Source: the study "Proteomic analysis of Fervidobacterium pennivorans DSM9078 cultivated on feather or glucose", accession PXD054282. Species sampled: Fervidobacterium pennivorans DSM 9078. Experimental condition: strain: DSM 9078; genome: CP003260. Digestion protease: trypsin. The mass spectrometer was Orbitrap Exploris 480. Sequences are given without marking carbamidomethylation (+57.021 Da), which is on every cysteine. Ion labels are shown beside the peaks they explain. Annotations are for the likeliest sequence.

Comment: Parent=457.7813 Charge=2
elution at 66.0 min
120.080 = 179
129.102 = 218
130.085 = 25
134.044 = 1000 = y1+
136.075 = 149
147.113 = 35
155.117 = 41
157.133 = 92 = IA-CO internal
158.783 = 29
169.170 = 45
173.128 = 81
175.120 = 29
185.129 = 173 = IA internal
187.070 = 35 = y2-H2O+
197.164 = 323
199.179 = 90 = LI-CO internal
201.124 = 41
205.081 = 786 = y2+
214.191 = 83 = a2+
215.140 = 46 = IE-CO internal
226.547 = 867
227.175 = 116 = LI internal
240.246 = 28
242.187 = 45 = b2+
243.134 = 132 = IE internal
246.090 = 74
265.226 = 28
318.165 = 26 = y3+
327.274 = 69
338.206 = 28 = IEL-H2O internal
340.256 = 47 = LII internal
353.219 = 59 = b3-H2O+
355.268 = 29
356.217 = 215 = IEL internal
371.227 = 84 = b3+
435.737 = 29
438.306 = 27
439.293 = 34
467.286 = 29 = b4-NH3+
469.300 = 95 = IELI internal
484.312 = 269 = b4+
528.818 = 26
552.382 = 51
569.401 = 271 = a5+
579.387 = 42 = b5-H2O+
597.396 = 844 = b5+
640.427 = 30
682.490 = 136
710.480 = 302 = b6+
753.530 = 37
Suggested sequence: KIELIIAD, 0.99
Molecular formula: C42H75N9O13 | Mass error: -0.4 ppm | Share of listed intensity explained: 65% | Cleavages seen: 6 of 7 | Protein's organism: Fervidobacterium pennivorans | Termini: one end was not made by the enzyme | Residues whose order the peaks leave open: K1-I2